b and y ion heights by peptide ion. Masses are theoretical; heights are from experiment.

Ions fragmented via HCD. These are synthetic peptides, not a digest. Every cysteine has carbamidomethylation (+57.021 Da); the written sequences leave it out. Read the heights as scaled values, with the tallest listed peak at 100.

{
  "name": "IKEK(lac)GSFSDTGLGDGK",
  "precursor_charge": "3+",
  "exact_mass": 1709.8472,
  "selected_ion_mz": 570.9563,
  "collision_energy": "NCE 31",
  "mz_values": [147.113,204.134,242.186,245.137,319.161,376.183,489.267,498.735,542.251,546.288,570.762,647.336,668.343,762.363,849.395,996.463],
  "intensity_values": [16,45,2,3,17,54,11,8,9,35,7,70,1,57,100,13],
  "ion": ["y1","y2","b2","y5++","y3","y4","y5","y10++","y11++","y6","y12++","y7","b12++","y8","y9","y10"]
}

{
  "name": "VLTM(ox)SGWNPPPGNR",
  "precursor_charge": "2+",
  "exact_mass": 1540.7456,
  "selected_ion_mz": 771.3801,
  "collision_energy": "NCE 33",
  "mz_values": [175.119,213.160,289.162,314.207,346.183,443.236,461.243,540.289,548.275,605.296,637.342,751.385,905.419,937.464,994.485,1081.517,1228.553,1329.600],
  "intensity_values": [14,6,2,4,2,15,1,23,1,2,100,24,3,10,14,15,4,3],
  "ion": ["y1","b2","y2","b3","y3","y4","b4","y5","b5","b6","y6","y7","b8","y8","y9","y10","y11","y12"]
}

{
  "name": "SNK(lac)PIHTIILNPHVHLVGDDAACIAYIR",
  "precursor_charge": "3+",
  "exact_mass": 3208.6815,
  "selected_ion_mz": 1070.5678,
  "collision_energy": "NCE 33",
  "mz_values": [175.119,202.082,402.198,749.394,769.428,818.962,850.442,963.526,1067.547,1076.610,1224.568,1303.737,1436.720],
  "intensity_values": [70,18,100,40,59,25,37,47,35,50,33,83,33],
  "ion": ["y1","b2","b3","b6","b13++","b14++","b7","b8","y19++","b9","y11","b11","y13"]
}